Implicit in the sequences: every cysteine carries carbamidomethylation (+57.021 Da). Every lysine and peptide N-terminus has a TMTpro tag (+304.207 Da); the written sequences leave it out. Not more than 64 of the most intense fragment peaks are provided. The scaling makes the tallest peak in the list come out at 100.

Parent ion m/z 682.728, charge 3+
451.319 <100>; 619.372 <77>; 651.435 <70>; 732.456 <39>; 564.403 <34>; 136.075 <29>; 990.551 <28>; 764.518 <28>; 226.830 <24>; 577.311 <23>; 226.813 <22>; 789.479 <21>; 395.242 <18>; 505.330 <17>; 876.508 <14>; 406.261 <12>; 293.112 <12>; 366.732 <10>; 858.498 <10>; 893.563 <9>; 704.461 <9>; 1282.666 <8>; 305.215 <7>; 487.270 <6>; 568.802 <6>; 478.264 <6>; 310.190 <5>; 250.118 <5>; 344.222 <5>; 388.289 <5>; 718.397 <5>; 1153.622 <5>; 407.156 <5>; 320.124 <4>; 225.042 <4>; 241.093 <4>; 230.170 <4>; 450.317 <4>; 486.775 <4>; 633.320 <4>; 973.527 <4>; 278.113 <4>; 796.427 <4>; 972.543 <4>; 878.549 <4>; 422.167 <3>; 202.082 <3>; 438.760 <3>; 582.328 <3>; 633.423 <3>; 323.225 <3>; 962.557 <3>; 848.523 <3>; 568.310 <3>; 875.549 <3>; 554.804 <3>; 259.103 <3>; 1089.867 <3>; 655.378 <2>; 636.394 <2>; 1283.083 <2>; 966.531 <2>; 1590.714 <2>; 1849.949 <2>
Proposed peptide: TVNIGSNYEISIK
P(correct): 99%
Close rivals: -
Modifications: only the fixed ones
Intensity explained: 74%
Bonds covered: 12 of 12
Neutral mass: 2045.162 Da
Residues the ladder does not order: none
Peak annotations: y1 +K at 451.32, y2 +I at 564.40, y3 +S at 651.44, y4 +I at 764.52, y5 +E at 893.56, b1 +T at 406.26, b2 +V at 505.33, b3 +N at 619.37, b4 +I at 732.46, b5 +G at 789.48, b6 +S at 876.51, b7 +N at 990.55, b8 +Y at 1153.62, b9 +E at 1282.67, y3-H2O at 633.42, y5-H2O at 875.55, b6-H2O at 858.50, b7-H2O at 972.54, b7-NH3 at 973.53, a4 at 704.46, a7 at 962.56, int SN at 202.08, int GSN-H2O at 241.09, int NY-CO at 250.12, int GSN at 259.10, int NY at 278.11, int YE at 293.11, int NYE at 407.16, int GSNY at 422.17, imm Y at 136.08, whole tag at 305.22

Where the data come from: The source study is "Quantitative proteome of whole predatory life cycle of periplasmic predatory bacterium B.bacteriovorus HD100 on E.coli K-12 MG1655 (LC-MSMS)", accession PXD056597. Sample origin: Bdellovibrio bacteriovorus HD100. Sample conditions: strain: HD100 and K-12 MG1655; material: cell pellet; genotype: wild type; medium: Ca/HEPES buffer. Protease: trypsin. Acquisition was done on Orbitrap Fusion Lumos.